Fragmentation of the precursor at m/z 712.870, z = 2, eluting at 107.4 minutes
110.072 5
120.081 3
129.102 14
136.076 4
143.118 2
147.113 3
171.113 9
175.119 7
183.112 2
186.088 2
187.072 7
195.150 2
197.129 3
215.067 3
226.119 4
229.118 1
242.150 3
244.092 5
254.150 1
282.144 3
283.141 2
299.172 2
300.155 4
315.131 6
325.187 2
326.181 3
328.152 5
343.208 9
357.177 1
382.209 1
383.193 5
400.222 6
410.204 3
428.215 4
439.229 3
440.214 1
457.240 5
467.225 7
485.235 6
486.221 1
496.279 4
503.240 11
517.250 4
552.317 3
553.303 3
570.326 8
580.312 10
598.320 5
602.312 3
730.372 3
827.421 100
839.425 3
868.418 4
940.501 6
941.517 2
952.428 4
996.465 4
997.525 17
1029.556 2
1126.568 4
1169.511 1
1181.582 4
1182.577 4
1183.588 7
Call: LGAGEGLPQVC[+57.0215]PAR
ID confidence: high
Mods: carbamidomethylation on C11 | Molecular formula: C60H101N19O19S | Matched intensity: 73% | Backbone bonds with an ion: 11 of 13 | Residues whose order the peaks leave open: L1-G2, P12-A13
Labelled peaks:
827.421,y7
997.525,y9
503.240,y4
580.312,b7-H2O
343.208,y3
171.113,b2
570.326,a7
467.225,b6-H2O
187.072,GE internal
175.119,y1
1183.588,y11
485.235,b6
315.131,GAGE internal
940.501,y8
400.222,a5
244.092,GEG internal
457.240,a6
598.320,b7
226.119,PQ internal
300.155,EGL internal
428.215,b5
1126.568,y10
410.204,b5-H2O
602.312,y5
242.150,b3
730.372,y6
326.181,y3-NH3
282.144,EGL-H2O internal
143.118,a2
325.187,PQV internal
186.088,GAG internal
299.172,b4
357.177,GEGL internal

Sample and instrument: Source species: Homo sapiens. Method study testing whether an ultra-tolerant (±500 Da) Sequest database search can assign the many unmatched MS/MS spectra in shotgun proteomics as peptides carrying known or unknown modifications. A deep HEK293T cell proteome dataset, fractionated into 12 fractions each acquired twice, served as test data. Recorded for this sample: strain: HEK293T; material: cells; method: Q Exactive, data-dependent MS/MS. Proteins were subjected to digestion with trypsin. How were the ions fragmented? By HCD.